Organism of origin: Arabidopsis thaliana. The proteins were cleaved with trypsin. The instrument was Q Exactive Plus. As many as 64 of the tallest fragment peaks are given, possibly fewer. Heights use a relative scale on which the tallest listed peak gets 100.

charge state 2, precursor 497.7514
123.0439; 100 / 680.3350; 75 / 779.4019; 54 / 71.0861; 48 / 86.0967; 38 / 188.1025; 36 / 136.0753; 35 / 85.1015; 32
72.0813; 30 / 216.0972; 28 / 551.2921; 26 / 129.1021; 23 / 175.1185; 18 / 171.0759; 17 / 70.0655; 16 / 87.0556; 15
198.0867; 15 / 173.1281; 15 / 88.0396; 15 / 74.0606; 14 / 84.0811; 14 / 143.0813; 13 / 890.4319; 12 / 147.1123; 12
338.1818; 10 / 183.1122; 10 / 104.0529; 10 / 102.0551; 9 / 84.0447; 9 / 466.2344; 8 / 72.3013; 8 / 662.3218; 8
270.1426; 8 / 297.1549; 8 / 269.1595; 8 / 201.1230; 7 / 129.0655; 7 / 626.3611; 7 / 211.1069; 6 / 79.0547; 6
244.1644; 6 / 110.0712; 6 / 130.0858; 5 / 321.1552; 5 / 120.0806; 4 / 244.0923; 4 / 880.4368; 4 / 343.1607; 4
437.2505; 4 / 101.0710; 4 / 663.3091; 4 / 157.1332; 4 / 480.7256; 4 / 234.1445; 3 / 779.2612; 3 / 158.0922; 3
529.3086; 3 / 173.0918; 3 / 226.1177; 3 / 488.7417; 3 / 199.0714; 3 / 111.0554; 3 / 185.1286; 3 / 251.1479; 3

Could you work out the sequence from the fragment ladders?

The precursor appears at m/z 497.7514 with charge 2+; its neutral mass is 993.488 Da.

y series from the C-terminal end, starting value H2O + H+ (19.018):
y1 175.1185: +156.1007 = R
y2 338.1818: +163.0633 = Y
y3 437.2505: +99.0687 = V
y4 551.2921: +114.0416 = N
y5 680.3350: +129.0429 = E
y6 779.4019: +99.0669 = V
From the end of the y ladder to the whole peptide (MH+): 215.09 = a gap that could be N + T, or Q + S

What the steps support is (215.09 Da)VENVYR; they leave the rest open.

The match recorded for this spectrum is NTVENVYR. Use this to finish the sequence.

215.09 Da is NT, whose residues add up to 215.091.
Calculated mass 993.488 Da; observed 993.488 Da.

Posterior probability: 99%
Annotation: {"680.3350": "y_5", "779.4019": "y_6", "188.1025": "a_2", "136.0753": "Y immonium", "72.0813": "V immonium", "216.0972": "b_2", "551.2921": "y_4", "175.1185": "y_1", "87.0556": "a_1", "198.0867": "b_2-18", "173.1281": "TV-28 internal", "74.0606": "T immonium", "338.1818": "y_2", "183.1122": "TV-18 internal", "102.0551": "E immonium", "84.0447": "E-18 immonium", "662.3218": "y_5-18", "297.1549": "b_3-18", "201.1230": "TV internal", "321.1552": "y_2-17", "244.0923": "EN internal", "343.1607": "VEN internal", "437.2505": "y_3", "663.3091": "y_5-17", "158.0922": "y_1-17", "488.7417": "p-18(2+)", "199.0714": "b_2-17"}